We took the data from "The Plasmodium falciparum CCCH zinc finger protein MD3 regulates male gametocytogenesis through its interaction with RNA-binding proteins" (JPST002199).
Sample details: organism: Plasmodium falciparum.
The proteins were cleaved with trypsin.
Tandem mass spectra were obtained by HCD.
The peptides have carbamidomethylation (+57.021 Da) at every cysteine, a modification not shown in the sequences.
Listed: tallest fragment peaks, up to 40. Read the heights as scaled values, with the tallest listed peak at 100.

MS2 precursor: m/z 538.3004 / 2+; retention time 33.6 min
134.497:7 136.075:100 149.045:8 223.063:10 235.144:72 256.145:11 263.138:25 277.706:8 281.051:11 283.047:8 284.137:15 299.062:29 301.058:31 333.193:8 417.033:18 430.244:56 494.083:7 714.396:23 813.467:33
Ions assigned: 136.075 imm(Y), 235.144 a2, 256.145 internal-PW-28, 263.138 b2, 284.137 internal-PW, 333.193 y2, 430.244 y3, 714.396 y6, 813.467 y7
Call: VYVGNLPWK (confident)
Monoisotopic mass: 1074.5862 Da
Bonds covered: 4 of 8
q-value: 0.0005
Order not shown by the fragments: V1-Y2, G4-L6, W8-K9